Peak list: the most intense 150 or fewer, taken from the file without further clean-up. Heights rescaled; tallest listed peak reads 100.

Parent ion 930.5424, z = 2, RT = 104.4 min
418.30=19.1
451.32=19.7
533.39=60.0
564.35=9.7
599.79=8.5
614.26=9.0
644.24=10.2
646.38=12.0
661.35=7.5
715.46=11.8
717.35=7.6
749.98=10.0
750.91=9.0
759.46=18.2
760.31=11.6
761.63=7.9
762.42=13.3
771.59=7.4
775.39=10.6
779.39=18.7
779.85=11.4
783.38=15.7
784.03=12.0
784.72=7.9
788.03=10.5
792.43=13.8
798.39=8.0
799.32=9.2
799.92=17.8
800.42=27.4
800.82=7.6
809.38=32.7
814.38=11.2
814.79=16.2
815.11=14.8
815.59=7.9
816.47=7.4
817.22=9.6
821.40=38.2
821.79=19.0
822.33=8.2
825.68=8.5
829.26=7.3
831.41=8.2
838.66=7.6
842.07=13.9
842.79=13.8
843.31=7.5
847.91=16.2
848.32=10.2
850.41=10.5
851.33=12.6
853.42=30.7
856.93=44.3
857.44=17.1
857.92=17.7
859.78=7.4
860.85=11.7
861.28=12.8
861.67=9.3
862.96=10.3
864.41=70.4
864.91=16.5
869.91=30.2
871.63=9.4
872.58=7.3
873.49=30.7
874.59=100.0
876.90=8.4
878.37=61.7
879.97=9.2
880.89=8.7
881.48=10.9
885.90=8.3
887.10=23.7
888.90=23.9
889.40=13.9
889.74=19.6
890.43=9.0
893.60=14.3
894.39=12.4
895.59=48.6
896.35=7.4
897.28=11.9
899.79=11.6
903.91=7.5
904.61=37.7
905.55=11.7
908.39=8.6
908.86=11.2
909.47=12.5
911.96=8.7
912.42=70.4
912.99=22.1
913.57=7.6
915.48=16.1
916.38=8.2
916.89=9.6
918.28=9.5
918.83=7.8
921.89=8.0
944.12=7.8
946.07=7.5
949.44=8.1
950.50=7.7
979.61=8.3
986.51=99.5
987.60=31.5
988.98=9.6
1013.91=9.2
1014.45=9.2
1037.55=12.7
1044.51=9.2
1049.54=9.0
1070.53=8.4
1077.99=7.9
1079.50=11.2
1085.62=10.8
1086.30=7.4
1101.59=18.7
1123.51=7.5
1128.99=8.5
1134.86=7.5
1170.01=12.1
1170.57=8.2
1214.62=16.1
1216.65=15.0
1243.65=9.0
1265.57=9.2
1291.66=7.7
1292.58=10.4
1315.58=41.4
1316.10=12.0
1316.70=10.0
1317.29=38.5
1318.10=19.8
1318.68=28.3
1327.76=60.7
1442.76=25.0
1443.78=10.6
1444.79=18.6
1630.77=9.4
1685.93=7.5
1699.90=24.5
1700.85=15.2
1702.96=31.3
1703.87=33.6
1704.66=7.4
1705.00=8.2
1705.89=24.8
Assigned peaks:
644.24: y5
715.46: y6
873.49: y8
986.51: y9
1101.59: y10
1214.62: y11
1327.76: y12
1442.76: y13
418.30: b1
533.39: b2
646.38: b3
759.46: b4
874.59: b5
1216.65: b9
1444.79: b11
1685.93: b13
760.31: b4 isotope
1443.78: y13 isotope
Top hit: (+304.21)-LDLLDLGTAVEQLR (prob. 99%)
Mods: a TMTpro tag on the N-terminus
Chemical formula: C76[13C]7H143N19[15N]2O26
Calculated monoisotopic mass: 1859.0689 Da
Matched intensity: 22%
Bond coverage: 10 of 13
Source protein: Aminopeptidase YpdF (MP-, MA-, MS-, AP-, NP-specific) (KY5_1275c, A0A291Q451)
Protein positions: 123-136
Taxon: Streptomyces formicae

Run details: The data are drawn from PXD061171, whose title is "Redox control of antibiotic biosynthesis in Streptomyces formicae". organism=Streptomyces formicae. Sample conditions: material: whole-cell biomass; medium: SFM agar; time: 5 days growth. enzyme=trypsin. The peptide ions were fragmented by CID; the mass spectrometer was Orbitrap Eclipse. Expect fragment mass errors of up to 0.5 m/z.